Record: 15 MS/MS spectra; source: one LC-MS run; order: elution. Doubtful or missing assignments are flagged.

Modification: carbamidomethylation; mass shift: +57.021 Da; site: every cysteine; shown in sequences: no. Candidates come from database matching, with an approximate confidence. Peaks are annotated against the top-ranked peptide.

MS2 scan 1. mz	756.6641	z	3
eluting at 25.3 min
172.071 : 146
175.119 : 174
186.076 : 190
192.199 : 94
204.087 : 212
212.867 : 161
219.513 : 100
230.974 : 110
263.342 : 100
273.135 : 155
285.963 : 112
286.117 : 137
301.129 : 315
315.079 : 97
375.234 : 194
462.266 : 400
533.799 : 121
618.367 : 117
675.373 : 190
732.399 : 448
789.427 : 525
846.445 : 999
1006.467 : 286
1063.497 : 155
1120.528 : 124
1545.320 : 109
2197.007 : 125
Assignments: no ion series assigned
Proposed sequence: unknown

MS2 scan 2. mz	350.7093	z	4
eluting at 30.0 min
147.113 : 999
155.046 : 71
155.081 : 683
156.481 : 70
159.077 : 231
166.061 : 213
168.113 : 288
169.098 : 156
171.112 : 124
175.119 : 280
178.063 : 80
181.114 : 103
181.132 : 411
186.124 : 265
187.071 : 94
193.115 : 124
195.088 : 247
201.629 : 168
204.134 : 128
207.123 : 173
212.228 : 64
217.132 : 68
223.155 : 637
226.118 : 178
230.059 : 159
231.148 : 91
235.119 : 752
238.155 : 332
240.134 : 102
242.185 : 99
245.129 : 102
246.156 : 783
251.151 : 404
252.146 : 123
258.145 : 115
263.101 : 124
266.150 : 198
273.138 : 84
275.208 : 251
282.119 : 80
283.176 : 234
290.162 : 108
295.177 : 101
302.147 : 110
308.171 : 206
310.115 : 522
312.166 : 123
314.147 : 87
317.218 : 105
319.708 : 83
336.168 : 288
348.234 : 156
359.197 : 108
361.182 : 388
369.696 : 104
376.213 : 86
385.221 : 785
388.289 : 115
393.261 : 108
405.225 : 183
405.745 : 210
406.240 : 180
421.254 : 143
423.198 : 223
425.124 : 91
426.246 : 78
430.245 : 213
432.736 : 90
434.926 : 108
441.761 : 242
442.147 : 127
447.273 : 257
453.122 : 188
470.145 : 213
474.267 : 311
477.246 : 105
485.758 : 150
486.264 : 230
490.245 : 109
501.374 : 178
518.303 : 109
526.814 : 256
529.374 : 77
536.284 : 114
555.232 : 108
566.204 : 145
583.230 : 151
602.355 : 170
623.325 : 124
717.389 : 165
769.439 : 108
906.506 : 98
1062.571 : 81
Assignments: no ion series assigned
Proposed sequence: none found

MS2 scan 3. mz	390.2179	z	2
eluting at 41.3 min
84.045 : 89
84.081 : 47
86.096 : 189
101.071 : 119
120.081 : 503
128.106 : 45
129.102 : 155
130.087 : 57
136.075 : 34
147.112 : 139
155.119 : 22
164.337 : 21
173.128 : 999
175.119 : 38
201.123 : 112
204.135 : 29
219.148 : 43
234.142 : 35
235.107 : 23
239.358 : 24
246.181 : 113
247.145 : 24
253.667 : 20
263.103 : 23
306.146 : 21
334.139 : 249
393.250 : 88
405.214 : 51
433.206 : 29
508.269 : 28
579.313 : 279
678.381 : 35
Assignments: y1 at 147.112 | y2 at 246.181 | y3 at 393.250 | y5 at 579.313 | y6 at 678.381 | b2 at 201.123 | y1-H2O at 129.102 | y1-NH3 at 130.087 | a2 at 173.128 | internal-FV-CO at 219.148 | internal-DF-CO at 235.107 | internal-FV at 247.145 | internal-DF at 263.103 | internal-ADF at 334.139 | internal-VADF at 433.206 | immonium K-NH3 at 84.081 | immonium F at 120.081
Proposed sequence: TVADFVK, 95%
Chemical formula: C36H58N8O11
Theoretical neutral mass: 778.4225 Da
Precursor mass error: -1.6 ppm

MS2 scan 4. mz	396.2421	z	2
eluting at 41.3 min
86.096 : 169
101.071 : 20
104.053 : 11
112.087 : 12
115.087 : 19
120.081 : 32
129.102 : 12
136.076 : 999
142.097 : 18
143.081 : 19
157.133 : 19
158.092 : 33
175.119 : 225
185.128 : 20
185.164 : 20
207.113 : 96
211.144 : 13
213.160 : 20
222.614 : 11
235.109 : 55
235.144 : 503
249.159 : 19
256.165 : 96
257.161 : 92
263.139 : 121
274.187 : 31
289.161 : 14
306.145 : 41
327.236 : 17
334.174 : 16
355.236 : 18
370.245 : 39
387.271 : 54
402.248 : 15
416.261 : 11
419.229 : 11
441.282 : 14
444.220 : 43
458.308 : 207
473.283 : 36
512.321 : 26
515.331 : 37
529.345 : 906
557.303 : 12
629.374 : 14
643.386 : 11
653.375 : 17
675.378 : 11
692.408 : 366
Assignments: y1 at 175.119 | y2 at 274.187 | y3 at 387.271 | y4 at 458.308 | y5 at 529.345 | y6 at 692.408 | b2 at 263.139 | b3 at 334.174 | y1-NH3 at 158.092 | y2-NH3 at 257.161 | y3-NH3 at 370.245 | y4-NH3 at 441.282 | y5-NH3 at 512.321 | y6-NH3 at 675.378 | a2 at 235.144 | internal-AA-CO at 115.087 | internal-AA at 143.081 | internal-AL-CO at 157.133 | internal-AL at 185.128 | internal-LV-CO at 185.164 | internal-YA-CO at 207.113 | internal-LV at 213.160 | internal-YA at 235.109 | internal-AAL at 256.165 | internal-YAA at 306.145 | internal-AALV at 355.236 | internal-YAAL at 419.229 | immonium L/I at 86.096 | immonium R-NH3 at 112.087 | immonium Y at 136.076
Proposed sequence: VYAALVR, 98%
Chemical formula: C37H62N10O9
Theoretical neutral mass: 790.4701 Da
Precursor mass error: -0.6 ppm

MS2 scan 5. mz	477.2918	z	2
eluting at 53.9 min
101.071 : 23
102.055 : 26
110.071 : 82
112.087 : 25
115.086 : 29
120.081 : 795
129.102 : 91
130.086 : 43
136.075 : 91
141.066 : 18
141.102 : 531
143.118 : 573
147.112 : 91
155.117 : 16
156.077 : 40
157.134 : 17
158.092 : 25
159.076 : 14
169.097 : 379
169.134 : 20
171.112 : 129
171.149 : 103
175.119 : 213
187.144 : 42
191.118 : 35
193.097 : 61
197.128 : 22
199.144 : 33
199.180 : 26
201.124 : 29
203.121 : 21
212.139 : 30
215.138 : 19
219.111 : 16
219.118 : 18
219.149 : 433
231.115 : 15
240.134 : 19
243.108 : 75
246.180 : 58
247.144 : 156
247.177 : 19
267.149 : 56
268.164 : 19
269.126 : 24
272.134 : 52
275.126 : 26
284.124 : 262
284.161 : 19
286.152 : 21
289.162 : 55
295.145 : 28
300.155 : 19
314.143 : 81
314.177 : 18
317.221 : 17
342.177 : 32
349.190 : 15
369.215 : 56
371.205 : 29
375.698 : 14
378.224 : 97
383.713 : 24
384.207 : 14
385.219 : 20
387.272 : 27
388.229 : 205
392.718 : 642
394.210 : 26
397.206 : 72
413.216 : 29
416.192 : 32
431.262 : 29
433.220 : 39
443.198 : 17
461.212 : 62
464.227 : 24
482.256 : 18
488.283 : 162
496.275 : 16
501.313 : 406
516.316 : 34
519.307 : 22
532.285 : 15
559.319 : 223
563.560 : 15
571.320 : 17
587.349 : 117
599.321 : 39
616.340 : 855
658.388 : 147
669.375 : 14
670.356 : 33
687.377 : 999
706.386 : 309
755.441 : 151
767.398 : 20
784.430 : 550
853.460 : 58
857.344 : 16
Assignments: y1 at 175.119 | y3 at 387.272 | y4 at 516.316 | y5 at 587.349 | y6 at 658.388 | y7 at 755.441 | y7++ at 378.224 | b2 at 199.144 | y1-NH3 at 158.092 | y7-H2O++ at 369.215 | a2 at 171.149 | immonium E at 102.055 | immonium R-NH3 at 112.087
Proposed sequence: VVPAAELVR, 85%; else something else, 15%
Chemical formula: C43H76N12O12
Theoretical neutral mass: 952.5706 Da
Precursor mass error: -1.6 ppm

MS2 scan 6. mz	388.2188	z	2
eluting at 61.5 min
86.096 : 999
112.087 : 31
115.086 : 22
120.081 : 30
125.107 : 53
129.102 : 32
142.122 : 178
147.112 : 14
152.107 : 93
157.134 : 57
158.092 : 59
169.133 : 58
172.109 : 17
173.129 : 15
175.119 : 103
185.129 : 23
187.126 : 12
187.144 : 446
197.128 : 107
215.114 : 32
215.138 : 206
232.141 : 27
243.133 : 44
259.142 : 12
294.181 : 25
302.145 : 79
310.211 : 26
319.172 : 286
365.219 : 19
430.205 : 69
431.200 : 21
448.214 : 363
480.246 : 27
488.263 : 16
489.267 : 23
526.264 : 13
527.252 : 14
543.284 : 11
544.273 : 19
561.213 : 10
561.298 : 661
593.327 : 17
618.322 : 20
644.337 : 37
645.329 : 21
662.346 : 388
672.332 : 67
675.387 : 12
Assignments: y1 at 175.119 | y4 at 448.214 | y5 at 561.298 | y6 at 662.346 | b2 at 215.138 | y1-NH3 at 158.092 | y4-H2O at 430.205 | y5-H2O at 543.284 | y5-NH3 at 544.273 | y6-H2O at 644.337 | b2-H2O at 197.128 | b3-H2O at 310.211 | a2 at 187.144 | immonium L/I at 86.096 | immonium R-NH3 at 112.087
Proposed sequence: ITLDSAR, 80%; else something else, 20%

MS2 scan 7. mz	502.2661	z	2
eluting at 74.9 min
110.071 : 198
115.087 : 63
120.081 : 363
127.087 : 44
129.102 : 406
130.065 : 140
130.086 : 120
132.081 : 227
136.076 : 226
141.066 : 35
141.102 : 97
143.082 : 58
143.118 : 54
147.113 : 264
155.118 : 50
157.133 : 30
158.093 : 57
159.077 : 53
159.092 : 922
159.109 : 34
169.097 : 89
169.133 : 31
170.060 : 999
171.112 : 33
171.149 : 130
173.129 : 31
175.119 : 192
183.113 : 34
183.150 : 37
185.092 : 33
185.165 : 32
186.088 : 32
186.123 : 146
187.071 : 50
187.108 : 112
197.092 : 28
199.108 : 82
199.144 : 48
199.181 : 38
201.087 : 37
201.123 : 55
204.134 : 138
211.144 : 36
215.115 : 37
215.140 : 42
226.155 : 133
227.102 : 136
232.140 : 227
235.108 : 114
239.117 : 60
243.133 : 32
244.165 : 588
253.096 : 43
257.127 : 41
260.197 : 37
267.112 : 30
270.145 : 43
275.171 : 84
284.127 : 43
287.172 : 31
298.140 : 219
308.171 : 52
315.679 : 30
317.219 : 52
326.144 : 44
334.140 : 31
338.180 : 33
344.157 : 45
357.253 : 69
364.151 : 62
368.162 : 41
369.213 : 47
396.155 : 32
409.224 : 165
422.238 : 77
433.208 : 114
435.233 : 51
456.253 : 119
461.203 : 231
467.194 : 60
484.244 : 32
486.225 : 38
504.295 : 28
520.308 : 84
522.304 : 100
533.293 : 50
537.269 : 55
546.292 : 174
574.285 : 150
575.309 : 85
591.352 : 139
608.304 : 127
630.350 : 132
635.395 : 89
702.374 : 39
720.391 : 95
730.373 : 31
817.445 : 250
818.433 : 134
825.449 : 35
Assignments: y1 at 147.113 | y2 at 244.165 | y3 at 357.253 | y4 at 520.308 | y5 at 591.352 | y6 at 720.391 | y7 at 817.445 | y7++ at 409.224 | y1-H2O at 129.102 | y1-NH3 at 130.086 | y2-H2O at 226.155 | y6-H2O at 702.374 | internal-PEA at 298.140 | internal-EAY at 364.151 | internal-PEAY at 461.203 | internal-PEAYL at 574.285 | immonium Y at 136.076 | immonium W at 159.092
Proposed sequence: WPEAYLPK, 99%
Chemical formula: C50H70N10O12
Theoretical neutral mass: 1002.5175 Da
Precursor mass error: +0.2 ppm

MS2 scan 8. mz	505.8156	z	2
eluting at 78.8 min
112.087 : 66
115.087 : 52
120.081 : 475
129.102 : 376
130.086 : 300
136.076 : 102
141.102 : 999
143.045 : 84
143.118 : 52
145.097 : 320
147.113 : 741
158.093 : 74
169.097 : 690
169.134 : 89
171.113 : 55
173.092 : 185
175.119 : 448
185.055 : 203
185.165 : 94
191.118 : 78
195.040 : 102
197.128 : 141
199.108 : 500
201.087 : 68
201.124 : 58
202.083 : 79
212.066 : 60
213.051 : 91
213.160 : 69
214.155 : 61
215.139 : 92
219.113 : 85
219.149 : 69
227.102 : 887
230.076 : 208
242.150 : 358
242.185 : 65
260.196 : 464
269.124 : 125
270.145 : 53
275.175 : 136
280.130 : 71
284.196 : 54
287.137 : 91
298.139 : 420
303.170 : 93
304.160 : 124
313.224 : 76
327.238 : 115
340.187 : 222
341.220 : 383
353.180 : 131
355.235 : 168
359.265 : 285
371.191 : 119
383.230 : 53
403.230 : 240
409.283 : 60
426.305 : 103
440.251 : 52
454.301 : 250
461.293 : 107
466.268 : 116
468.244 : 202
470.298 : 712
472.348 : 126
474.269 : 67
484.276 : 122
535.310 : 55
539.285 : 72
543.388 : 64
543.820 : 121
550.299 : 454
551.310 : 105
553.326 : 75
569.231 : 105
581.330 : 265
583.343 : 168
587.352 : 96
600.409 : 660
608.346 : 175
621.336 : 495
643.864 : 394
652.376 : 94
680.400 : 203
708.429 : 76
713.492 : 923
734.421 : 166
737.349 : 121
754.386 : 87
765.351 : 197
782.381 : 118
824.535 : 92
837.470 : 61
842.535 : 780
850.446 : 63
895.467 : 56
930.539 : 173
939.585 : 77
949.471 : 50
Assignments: no ion series assigned
Proposed sequence: none found
A peptide near this m/z would explain some peaks: DNAERPVLAFVER (3+), giving y1 at 175.119 | b2 at 230.076 | y2 at 304.160 | y3 at 403.230 | y4 at 550.299 | y5 at 621.336 | y6 at 734.421 | b7 at 782.381 | b8 at 895.467 | y8 at 930.539

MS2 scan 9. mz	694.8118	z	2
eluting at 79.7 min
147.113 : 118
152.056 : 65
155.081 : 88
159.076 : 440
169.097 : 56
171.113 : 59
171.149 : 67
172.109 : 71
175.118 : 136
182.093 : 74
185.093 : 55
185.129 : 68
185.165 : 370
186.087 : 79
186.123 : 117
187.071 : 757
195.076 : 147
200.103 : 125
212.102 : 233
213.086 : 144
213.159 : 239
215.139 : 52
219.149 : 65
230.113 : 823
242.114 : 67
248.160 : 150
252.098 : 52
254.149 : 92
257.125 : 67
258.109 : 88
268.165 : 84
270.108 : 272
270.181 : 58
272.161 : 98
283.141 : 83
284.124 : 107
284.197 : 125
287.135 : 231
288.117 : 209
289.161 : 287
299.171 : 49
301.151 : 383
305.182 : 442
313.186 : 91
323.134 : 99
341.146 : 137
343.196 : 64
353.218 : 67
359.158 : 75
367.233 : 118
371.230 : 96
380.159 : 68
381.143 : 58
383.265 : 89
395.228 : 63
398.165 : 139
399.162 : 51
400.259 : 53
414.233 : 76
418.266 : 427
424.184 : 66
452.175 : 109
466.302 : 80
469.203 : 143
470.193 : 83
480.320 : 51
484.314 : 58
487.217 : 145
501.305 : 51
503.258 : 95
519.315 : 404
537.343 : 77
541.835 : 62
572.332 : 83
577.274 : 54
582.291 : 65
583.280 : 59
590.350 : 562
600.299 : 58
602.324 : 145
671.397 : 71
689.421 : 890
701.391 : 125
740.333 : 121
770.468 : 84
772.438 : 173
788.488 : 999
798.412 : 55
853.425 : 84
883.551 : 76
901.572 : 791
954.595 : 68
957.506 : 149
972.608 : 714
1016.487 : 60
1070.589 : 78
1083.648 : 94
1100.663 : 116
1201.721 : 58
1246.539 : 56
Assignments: y1 at 175.118 | y4 at 577.274 | y5 at 740.333 | y6 at 853.425 | y7 at 1016.487 | y9 at 1246.539 | b3 at 258.109 | y2-NH3 at 287.135 | a3 at 230.113
Proposed sequence: AADDYLYCLER, 90%
Chemical formula: C60H89N15O21S
Theoretical neutral mass: 1387.6078 Da
Precursor mass error: +0.9 ppm
Likely also present: GETQALVVATLGTK (2+), giving y1 at 147.113 | b2 at 187.071 | y2 at 248.160 | b3 at 288.117 | y3 at 305.182 | y4 at 418.266 | b5 at 487.217 | y5 at 519.315 | y6 at 590.350 | b6 at 600.299 | y7 at 689.421 | y8 at 788.488 | y9 at 901.572 | y10 at 972.608 | y11 at 1100.663 | y12 at 1201.721

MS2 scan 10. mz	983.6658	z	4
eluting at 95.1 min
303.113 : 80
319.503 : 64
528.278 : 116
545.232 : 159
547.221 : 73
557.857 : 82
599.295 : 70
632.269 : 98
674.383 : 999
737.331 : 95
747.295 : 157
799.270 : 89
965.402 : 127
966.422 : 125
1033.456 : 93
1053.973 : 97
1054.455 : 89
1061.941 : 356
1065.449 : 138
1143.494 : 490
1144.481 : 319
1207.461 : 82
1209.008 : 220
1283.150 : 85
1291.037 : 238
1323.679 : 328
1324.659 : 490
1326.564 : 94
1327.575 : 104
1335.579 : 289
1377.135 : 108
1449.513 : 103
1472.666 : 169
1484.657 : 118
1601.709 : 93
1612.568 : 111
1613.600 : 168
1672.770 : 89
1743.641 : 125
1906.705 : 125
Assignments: y6 at 674.383 | y12 at 1335.579 | y13 at 1472.666 | y14 at 1601.709 | y18++ at 1033.456 | y19++ at 1061.941 | y20++ at 1143.494 | y21++ at 1209.008 | b5 at 547.221 | b7 at 747.295 | b9 at 965.402 | internal-CAA at 303.113 | internal-PTSNK at 528.278
Proposed sequence: VDTCAAEFATNTAYMYGTYEAEHGECEADPTSNKK, 90%
Chemical formula: C165H243N43O63S3
Theoretical neutral mass: 3930.6295 Da
Precursor mass error: +1.2 ppm

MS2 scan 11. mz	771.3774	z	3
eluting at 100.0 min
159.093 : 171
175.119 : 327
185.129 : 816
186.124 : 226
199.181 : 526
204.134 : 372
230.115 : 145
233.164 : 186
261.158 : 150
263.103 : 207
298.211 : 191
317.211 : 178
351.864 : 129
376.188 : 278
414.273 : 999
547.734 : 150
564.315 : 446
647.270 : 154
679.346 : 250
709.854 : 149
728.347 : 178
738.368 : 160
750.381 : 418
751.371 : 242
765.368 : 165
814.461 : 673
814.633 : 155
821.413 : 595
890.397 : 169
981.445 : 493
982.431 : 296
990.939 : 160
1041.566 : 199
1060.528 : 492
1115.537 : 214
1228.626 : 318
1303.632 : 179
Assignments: no ion series assigned
Proposed sequence: unknown

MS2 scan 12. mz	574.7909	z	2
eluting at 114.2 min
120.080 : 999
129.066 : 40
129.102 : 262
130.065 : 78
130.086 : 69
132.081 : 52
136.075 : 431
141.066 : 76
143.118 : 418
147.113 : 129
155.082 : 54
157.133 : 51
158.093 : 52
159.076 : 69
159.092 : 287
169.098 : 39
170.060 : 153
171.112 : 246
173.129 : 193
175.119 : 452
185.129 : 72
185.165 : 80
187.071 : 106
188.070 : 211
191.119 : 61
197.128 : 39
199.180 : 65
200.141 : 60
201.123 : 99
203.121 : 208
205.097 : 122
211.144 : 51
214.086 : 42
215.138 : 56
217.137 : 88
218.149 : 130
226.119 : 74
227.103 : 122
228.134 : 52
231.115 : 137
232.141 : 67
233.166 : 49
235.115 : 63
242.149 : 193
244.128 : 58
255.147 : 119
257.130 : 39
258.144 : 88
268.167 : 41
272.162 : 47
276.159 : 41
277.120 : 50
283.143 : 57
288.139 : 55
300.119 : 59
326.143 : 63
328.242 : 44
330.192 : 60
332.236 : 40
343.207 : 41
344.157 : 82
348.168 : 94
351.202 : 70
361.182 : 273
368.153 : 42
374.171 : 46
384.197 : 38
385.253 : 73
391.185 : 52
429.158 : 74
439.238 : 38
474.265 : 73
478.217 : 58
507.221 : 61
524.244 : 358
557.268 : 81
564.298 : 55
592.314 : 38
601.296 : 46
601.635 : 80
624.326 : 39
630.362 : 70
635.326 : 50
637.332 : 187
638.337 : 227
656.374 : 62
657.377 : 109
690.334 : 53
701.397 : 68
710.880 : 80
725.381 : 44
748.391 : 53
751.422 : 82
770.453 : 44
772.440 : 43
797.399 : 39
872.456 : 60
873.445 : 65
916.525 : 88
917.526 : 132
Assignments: no ion series assigned
Proposed sequence: no confident match

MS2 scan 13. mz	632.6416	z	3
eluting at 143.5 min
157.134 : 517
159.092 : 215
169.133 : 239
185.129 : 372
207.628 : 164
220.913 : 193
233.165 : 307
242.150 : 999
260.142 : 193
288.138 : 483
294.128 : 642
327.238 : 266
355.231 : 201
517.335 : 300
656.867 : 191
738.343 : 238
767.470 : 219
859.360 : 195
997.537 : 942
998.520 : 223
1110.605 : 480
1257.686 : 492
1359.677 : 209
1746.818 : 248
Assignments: no ion series assigned
Proposed sequence: unassigned

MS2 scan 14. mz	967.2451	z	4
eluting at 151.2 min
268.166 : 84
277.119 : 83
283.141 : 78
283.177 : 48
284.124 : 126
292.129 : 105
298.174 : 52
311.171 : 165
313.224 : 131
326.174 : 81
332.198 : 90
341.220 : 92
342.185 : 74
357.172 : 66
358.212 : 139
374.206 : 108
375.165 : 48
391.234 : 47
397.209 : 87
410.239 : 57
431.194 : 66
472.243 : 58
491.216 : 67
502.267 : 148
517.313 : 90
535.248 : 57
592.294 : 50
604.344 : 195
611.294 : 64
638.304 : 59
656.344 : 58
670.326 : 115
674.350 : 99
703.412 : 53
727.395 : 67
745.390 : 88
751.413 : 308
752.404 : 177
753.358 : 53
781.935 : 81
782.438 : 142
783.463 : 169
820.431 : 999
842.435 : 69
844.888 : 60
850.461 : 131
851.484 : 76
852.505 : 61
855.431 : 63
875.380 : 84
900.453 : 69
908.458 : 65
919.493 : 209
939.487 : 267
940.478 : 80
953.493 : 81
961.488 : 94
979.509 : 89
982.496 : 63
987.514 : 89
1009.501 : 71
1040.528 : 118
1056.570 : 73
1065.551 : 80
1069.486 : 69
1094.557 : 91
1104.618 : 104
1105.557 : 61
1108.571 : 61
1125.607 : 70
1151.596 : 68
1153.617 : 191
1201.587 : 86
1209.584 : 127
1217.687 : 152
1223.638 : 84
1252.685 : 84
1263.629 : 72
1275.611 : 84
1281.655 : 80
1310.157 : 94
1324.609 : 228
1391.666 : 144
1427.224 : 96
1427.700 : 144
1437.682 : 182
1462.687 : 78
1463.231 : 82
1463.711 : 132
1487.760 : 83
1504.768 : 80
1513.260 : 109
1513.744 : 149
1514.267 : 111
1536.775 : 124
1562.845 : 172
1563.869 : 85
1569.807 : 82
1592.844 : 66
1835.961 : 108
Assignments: no ion series assigned
Proposed sequence: no peptide assigned

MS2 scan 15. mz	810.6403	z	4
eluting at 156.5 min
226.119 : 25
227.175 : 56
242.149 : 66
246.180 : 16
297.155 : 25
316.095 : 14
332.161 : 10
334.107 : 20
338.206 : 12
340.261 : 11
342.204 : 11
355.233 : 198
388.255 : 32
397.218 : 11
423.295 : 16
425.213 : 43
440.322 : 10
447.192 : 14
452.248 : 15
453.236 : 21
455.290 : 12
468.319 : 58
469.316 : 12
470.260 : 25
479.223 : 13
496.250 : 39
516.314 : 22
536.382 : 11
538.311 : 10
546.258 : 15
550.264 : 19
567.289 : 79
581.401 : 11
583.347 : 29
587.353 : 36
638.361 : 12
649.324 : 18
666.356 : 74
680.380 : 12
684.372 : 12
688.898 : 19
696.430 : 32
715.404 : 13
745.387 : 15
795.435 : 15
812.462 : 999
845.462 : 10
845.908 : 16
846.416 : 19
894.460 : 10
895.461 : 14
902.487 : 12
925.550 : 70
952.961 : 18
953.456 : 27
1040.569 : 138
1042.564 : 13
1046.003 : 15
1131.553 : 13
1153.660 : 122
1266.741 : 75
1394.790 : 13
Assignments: no ion series assigned
Proposed sequence: no peptide assigned

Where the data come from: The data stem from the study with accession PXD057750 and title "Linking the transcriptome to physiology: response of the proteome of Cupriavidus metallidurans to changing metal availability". Sample: Cupriavidus metallidurans CH34. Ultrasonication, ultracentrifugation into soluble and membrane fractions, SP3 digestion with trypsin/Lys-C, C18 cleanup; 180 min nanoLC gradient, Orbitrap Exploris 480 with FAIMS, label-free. Enzymatic digestion was performed using trypsin. The peptide ions were fragmented by HCD; the mass spectrometer was Orbitrap Exploris 480.